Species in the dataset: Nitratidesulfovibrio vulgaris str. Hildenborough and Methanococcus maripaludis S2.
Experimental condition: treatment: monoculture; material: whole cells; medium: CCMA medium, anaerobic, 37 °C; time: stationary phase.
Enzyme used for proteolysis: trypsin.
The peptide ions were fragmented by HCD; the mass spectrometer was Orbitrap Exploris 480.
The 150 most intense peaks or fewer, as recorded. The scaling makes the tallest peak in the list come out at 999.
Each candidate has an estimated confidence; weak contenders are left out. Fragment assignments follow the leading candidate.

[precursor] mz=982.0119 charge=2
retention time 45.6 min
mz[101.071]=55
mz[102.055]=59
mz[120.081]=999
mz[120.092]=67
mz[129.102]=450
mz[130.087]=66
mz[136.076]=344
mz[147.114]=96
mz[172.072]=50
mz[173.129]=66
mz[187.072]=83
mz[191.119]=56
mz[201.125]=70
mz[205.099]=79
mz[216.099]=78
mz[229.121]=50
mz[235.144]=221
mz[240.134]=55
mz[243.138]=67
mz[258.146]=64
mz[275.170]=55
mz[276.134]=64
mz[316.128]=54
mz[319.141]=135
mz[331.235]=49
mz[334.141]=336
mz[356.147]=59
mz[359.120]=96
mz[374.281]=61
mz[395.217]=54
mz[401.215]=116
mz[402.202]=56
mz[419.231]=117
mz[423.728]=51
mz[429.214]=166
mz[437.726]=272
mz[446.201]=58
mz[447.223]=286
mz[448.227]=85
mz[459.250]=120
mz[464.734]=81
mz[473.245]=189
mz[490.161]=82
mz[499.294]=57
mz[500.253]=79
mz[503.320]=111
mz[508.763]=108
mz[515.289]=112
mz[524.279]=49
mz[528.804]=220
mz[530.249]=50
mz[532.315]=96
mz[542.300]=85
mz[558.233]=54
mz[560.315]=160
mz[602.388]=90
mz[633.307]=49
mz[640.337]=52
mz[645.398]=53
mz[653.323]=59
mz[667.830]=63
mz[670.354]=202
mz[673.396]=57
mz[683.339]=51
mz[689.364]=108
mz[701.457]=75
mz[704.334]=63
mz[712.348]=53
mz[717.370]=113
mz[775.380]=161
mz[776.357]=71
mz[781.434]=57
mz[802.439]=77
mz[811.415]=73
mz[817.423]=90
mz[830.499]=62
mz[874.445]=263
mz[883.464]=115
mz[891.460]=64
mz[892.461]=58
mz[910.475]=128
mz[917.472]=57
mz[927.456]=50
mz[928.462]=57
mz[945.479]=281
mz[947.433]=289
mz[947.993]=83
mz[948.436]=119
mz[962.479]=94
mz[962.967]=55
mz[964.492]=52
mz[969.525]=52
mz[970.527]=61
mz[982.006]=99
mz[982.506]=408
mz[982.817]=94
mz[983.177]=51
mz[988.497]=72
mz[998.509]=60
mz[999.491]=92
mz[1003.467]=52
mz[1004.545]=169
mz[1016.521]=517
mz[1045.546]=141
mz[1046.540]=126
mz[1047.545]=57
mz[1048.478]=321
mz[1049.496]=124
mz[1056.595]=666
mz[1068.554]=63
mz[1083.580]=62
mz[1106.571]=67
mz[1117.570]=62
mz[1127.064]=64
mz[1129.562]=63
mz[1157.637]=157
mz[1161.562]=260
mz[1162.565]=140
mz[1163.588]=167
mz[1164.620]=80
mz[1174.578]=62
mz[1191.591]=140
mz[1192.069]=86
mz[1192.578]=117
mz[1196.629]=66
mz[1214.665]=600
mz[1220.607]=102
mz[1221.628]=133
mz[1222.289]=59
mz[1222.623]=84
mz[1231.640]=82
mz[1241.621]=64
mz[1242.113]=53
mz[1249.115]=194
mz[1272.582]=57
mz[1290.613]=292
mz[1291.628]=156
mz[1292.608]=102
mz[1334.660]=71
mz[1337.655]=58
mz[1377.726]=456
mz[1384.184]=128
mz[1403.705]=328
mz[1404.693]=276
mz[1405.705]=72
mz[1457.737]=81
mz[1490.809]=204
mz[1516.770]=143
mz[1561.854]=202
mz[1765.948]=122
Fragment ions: 147.114 y1+ +K | 775.380 y6+ | 947.433 y8+ +GD | 1048.478 y9+ +T | 1161.562 y10+ +L | 1290.613 y11+ +E | 1403.705 y12+ +L | 1516.770 y13+ +I | 917.472 y16++ +GFL | 187.072 b2+ +EG | 334.141 b3+ +F | 447.223 b4+ +L | 560.315 b5+ +I | 673.396 b6+ +L | 802.439 b7+ +E | 129.102 y1-H2O+ | 130.087 y1-NH3+ | 258.146 y2-H2O+ | 499.294 y4-H2O+ | 1272.582 y11-H2O+ | 316.128 b3-H2O+ | 429.214 b4-H2O+ | 542.300 b5-H2O+ | 102.055 a1+ | 419.231 a4+ | 532.315 a5+ | 645.398 a6+ | 982.006 prec++ | 101.071 Q immonium | 120.081 F immonium | 448.227 b4+ M+1 | 948.436 y8+ M+1 | 1162.565 y10+ M+1
Peptide call: EGFLILELTGDEEQIEK
Confidence in the match: 90%
Monoisotopic mass: 1961.9834 Da
Bonds covered: 11 of 16
Species: Methanococcus maripaludis
Residues whose order the peaks leave open: G10-D11, E12-E16